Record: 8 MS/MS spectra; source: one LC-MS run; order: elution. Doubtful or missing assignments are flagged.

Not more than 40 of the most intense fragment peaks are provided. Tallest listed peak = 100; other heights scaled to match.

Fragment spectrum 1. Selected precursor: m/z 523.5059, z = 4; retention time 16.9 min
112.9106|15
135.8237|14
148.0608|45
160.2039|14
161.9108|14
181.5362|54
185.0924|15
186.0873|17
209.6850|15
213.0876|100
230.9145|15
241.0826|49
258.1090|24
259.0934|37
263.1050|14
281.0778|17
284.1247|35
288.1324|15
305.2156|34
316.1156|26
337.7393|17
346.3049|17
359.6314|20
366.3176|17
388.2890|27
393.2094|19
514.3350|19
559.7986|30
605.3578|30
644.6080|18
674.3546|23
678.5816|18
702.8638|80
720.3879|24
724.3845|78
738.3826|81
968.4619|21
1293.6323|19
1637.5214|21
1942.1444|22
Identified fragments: 148.0608 is y1, 258.1090 is y2-H2O, 259.0934 is y2-NH3, 284.1247 is internal APD, 305.2156 is intact tag, 316.1156 is y3-NH3, 559.7986 is b7(2+), 605.3578 is b3, 674.3546 is b9(2+), 702.8638 is b10(2+), 720.3879 is b4, 738.3826 is b11(2+)
Peptide matches: {"K[+304.2071]GDDQNRQTGAPDAGQE": 0.60, "[+304.2071]-KGDDQNRQTGAPDAGQE": 0.30}

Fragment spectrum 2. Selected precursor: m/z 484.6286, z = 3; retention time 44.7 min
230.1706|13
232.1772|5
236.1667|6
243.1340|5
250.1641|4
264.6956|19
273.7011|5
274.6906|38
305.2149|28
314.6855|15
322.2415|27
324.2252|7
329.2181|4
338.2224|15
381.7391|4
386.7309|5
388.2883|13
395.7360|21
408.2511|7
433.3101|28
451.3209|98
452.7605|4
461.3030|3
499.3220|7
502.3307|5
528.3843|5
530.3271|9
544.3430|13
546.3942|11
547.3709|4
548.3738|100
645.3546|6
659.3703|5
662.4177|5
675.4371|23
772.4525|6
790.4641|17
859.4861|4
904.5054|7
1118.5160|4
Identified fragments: 243.1340 is internal LE, 264.6956 is b2-H2O(2+), 273.7011 is b2(2+), 274.6906 is y2(2+), 305.2149 is intact tag, 329.2181 is b3-H2O(2+), 338.2224 is b3(2+), 386.7309 is b4-H2O(2+), 395.7360 is b4(2+), 433.3101 is b1, 451.3209 is y1, 452.7605 is b5(2+), 528.3843 is b2-H2O, 546.3942 is b2, 548.3738 is y2, 662.4177 is y3, 675.4371 is b3, 772.4525 is b4-H2O, 790.4641 is b4, 904.5054 is b5
Peptide matches: {"[+304.2071]-KLEDNPK[+304.2071]": 0.45, "K[+304.2071]LEDNPK[+304.2071]": 0.15, "another sequence or form": 0.40}

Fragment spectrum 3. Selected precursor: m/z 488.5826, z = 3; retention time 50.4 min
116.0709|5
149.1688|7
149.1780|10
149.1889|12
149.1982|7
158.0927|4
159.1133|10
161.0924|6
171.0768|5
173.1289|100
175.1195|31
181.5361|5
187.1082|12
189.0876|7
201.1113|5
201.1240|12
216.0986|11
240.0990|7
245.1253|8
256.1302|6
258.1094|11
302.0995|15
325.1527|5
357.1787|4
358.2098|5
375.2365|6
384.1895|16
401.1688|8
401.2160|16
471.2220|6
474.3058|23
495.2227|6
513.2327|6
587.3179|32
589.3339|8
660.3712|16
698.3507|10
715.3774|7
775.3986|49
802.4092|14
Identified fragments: 158.0927 is y1-NH3, 161.0924 is a2, 171.0768 is b2-H2O, 175.1195 is y1, 189.0876 is b2, 201.1113 is y3(2+), 258.1094 is b3-H2O, 357.1787 is b4-H2O, 384.1895 is y3-NH3, 401.2160 is y3, 471.2220 is y4-NH3, 587.3179 is y5, 698.3507 is y6-NH3, 715.3774 is y6, 802.4092 is y7
Peptide matches: {"TSSVSSISQVSPER": 0.90}

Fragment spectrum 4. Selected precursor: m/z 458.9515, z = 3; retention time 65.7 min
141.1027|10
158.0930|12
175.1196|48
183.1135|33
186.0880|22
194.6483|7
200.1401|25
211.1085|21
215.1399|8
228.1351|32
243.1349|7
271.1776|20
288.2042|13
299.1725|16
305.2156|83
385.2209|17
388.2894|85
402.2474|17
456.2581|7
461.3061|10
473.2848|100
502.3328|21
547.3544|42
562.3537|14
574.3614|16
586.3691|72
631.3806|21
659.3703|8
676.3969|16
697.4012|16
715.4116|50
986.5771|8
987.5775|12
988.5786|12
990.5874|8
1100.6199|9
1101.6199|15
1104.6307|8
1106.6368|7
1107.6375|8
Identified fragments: 158.0930 is y1-NH3, 175.1196 is y1, 186.0880 is internal AN, 200.1401 is a2, 211.1085 is b2-NH3, 215.1399 is internal EL-CO, 228.1351 is b2, 243.1349 is internal EL, 271.1776 is y2-NH3, 288.2042 is y2, 299.1725 is internal LAN, 305.2156 is intact tag, 385.2209 is y3-NH3, 402.2474 is y3, 456.2581 is y4-NH3, 473.2848 is y4, 547.3544 is internal NK[+304.2071], 562.3537 is internal K[+304.2071]E, 574.3614 is y7(2+), 586.3691 is y5, 631.3806 is y8(2+), 676.3969 is internal NK[+304.2071]E, 697.4012 is y6-H2O, 715.4116 is y6
Peptide matches: {"INK[+304.2071]ELANIR": 0.99}

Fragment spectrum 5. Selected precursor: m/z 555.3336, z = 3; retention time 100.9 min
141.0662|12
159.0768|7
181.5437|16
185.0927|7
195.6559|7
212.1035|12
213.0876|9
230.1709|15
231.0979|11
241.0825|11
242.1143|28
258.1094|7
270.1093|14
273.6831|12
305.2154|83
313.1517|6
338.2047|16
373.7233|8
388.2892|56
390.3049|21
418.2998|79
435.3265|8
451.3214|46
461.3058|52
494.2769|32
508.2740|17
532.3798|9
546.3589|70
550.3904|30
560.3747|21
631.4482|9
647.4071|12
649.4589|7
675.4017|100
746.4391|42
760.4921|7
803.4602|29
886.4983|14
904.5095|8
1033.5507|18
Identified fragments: 141.0662 is internal GT-H2O, 159.0768 is internal GT, 185.0927 is internal TE[-18.0106]-CO, 213.0876 is internal TE[-18.0106], 258.1094 is internal QE, 270.1093 is internal GTE[-18.0106], 305.2154 is intact tag, 390.3049 is a1, 418.2998 is b1, 451.3214 is y1, 532.3798 is y2-H2O, 546.3589 is b2, 550.3904 is y2, 631.4482 is y3-H2O, 647.4071 is a3, 649.4589 is y3, 675.4017 is b3, 746.4391 is b4, 760.4921 is y4, 803.4602 is b5, 886.4983 is b6-H2O, 904.5095 is b6
Peptide matches: {"[+304.2071]-IQEAGTE[-18.0106]VVK[+304.2071]": 0.70, "[+304.2071]-IQEAGT[-18.0106]EVVK[+304.2071]": 0.15}

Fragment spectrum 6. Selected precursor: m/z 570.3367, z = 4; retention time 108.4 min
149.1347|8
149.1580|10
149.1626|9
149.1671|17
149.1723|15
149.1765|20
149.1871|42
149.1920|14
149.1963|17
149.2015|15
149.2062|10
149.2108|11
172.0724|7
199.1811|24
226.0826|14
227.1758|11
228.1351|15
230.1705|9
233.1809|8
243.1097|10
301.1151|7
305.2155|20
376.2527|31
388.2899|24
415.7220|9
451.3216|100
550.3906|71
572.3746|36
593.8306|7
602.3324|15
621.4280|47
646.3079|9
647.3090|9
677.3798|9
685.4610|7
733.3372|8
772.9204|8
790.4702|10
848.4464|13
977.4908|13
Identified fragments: 199.1811 is a2, 227.1758 is b2, 301.1151 is internal NGE, 305.2155 is intact tag, 451.3216 is y1, 550.3906 is y2, 602.3324 is b8(2+), 621.4280 is y3, 677.3798 is internal EDK[+304.2071], 772.9204 is b11(2+), 790.4702 is internal LEDK[+304.2071]
Peptide matches: {"LLEDK[+304.2071]NGEVQNLAVK[+304.2071]": 0.90}

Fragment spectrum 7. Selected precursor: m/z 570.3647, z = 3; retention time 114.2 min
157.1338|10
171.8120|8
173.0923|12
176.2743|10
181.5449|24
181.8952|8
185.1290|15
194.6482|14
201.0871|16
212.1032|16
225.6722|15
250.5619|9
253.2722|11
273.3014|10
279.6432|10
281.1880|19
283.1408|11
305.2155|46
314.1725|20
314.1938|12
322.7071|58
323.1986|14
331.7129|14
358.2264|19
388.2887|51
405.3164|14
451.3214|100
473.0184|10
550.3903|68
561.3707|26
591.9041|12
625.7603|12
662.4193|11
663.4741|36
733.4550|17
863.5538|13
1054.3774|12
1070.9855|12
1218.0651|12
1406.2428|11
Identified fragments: 157.1338 is internal AL-CO, 173.0923 is internal TA, 185.1290 is internal AL, 201.0871 is internal AE, 281.1880 is b2(2+), 305.2155 is intact tag, 314.1725 is internal LAE, 322.7071 is b3-H2O(2+), 323.1986 is b3-NH3(2+), 331.7129 is b3(2+), 358.2264 is b4-H2O(2+), 405.3164 is a1, 451.3214 is y1, 550.3903 is y2, 561.3707 is b2, 662.4193 is b3, 663.4741 is y3, 733.4550 is b4, 863.5538 is y5
Peptide matches: {"K[+304.2071]QTALAELVK[+304.2071]": 0.85, "[+304.2071]-KQTALAELVK[+304.2071]": 0.05}

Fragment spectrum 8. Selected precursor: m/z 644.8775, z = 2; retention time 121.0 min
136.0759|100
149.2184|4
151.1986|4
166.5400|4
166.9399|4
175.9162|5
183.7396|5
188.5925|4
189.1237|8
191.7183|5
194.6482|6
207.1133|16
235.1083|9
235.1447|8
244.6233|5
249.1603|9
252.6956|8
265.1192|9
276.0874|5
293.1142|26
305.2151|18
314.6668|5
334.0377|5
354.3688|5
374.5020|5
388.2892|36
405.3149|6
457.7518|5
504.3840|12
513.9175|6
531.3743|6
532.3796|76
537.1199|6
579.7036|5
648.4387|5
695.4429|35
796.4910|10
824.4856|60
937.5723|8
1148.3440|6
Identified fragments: 136.0759 is Imm-Y, 189.1237 is y2, 207.1133 is internal YA-CO, 235.1083 is internal YA, 265.1192 is internal YE-CO, 293.1142 is internal YE, 305.2151 is intact tag, 405.3149 is a1, 504.3840 is a2, 532.3796 is b2, 695.4429 is b3, 796.4910 is a4, 824.4856 is b4, 937.5723 is b5
Peptide matches: {"K[+304.2071]VYELYAV": 0.60, "another sequence or form": 0.40}

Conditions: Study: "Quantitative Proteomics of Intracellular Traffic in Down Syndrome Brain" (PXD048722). Organism: Mus musculus. The proteins had been digested by trypsin. The instrument was Orbitrap Fusion.